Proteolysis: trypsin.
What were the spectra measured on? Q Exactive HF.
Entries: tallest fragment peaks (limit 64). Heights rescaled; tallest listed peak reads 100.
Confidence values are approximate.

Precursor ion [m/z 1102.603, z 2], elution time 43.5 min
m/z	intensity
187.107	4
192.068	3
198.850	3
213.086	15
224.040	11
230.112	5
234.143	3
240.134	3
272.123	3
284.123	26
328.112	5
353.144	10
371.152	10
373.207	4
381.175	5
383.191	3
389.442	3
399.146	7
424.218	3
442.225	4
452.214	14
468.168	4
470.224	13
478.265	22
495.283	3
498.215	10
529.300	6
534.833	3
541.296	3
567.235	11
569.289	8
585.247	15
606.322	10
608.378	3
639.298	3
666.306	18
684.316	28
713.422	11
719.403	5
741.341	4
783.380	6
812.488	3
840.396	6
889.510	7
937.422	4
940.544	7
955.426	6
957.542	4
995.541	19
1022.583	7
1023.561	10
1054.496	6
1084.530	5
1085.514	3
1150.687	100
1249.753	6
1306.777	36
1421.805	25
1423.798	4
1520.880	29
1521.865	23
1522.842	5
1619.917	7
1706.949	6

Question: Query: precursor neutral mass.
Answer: Using (m/z − 1.00728) × 2, the mass is 2203.191 Da.

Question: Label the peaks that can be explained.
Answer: 1150.687 = y10, 1306.777 = y12, 1520.880 = y14, 684.316 = b7, 284.123 = internal PDA, 1421.805 = y13, 995.541 = y19^2, 666.306 = b7-H2O, 213.086 = internal DP, 585.247 = b6, 470.224 = a5, 567.235 = b6-H2O, 713.422 = y6, 498.215 = b5, 371.152 = internal PDAS, 569.289 = internal PDASVV, 889.510 = y17^2, 940.544 = y8, 1619.917 = y15, 399.146 = internal DPDA, 955.426 = b10, 1249.753 = y11, 529.300 = y4, 783.380 = b8, 1706.949 = y16, 1054.496 = b11, 328.112 = internal DPD, 187.107 = a2, 373.207 = y3, 937.422 = b10-H2O, 272.123 = internal VDG, 812.488 = y7

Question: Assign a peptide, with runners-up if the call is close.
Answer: VDPDASVVDGVPIQVALRPEK
Probability correct: 99%

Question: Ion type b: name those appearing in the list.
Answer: b5, b6, b7, b8, b10 and b11.

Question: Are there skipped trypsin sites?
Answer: None present.

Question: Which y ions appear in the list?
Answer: y3, y4, y6, y7, y8, y10, y11, y12, y13, y14, y15, y16, y17 and y19.

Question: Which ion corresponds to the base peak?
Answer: The peak at m/z 1150.687 belongs to y10, i.e. the last 10 residues (PIQVALRPEK), charge 1+.